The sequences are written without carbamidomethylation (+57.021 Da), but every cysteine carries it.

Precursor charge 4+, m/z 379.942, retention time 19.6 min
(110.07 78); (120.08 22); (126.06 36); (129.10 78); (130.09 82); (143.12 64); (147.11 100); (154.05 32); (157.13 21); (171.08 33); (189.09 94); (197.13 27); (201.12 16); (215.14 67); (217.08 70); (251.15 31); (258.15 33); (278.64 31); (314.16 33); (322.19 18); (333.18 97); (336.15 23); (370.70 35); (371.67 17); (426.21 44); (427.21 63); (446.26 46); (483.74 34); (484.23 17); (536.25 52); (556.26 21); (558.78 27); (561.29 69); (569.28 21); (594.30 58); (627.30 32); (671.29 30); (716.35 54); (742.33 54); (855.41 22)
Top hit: SEIAHRFN(deam)DLGEK - 90%
Theoretical neutral mass: 1515.7318 Da | Bond coverage: 7 of 12 | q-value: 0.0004 | From protein: Albumin (ALB, P35747) | Protein positions: 29-41 | Protein's organism: Equus caballus | Measured neutral mass: 1515.739 Da | Order not shown by the fragments: S1-E2, H5-N8, G11-E12
Interpreted peaks:
110.07: imm H
120.08: imm F
129.10: y1-H2O+
130.09: y1-NH3+
147.11: y1+
189.09: a2+
217.08: b2+
258.15: y2-H2O+
322.19: internal-IAH
333.18: y3+
446.26: y4+
536.25: b9++
556.26: internal-HRFN(deam)
558.78: y9++
561.29: y5+
594.30: y10++

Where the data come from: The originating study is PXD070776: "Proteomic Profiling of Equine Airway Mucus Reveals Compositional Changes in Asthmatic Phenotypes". Sample species: Equus caballus. Conditions of this sample: material: airway mucus from bronchoalveolar lavage fluid; extract: Alcian Blue precipitated mucus pellet, FASP tryptic digest. Protease for the digest: trypsin. Tandem mass spectra were obtained on Q Exactive HF by means of HCD fragmentation.